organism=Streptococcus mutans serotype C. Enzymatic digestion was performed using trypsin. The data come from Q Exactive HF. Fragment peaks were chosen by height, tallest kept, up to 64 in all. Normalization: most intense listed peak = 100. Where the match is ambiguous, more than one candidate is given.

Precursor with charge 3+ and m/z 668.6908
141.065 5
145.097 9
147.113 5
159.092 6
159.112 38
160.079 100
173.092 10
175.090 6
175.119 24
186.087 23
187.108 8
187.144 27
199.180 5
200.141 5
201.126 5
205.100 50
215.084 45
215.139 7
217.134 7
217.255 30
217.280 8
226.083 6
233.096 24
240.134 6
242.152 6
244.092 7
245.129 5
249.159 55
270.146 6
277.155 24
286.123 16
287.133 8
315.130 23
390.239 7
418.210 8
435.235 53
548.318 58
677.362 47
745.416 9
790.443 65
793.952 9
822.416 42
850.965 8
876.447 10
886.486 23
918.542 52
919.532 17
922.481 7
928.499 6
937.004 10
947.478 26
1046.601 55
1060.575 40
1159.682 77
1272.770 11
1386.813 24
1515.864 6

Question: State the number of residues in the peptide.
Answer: It contains 17 residues.

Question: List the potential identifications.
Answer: MTANAENILQKLELPYR - firm

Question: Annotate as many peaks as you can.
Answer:
175.119 y1
435.235 y3
548.318 y4
677.362 y5
790.443 y6
918.542 y7
1046.601 y8
1159.682 y9
1272.770 y10
1386.813 y11
1515.864 y12
793.952 y13(2+)
850.965 y14(2+)
886.486 y15(2+)
937.004 y16(2+)
233.096 b2
418.210 y3-17
928.499 y16-17(2+)
215.084 b2-18
286.123 b3-18
205.100 a2
145.097 internal TA-28
173.092 internal TA
186.087 internal AN
226.083 internal EN-18
242.152 internal LQ
244.092 internal EN
287.133 internal TAN
315.130 internal NAE

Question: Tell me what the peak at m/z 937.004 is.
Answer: Ion: y16(2+). m/z: 937.004. Corresponds to the last 16 residues (TANAENILQKLELPYR), charge 2+.

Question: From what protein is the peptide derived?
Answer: Serine--tRNA ligase (serS, Q8DSB7), residues 301 to 317.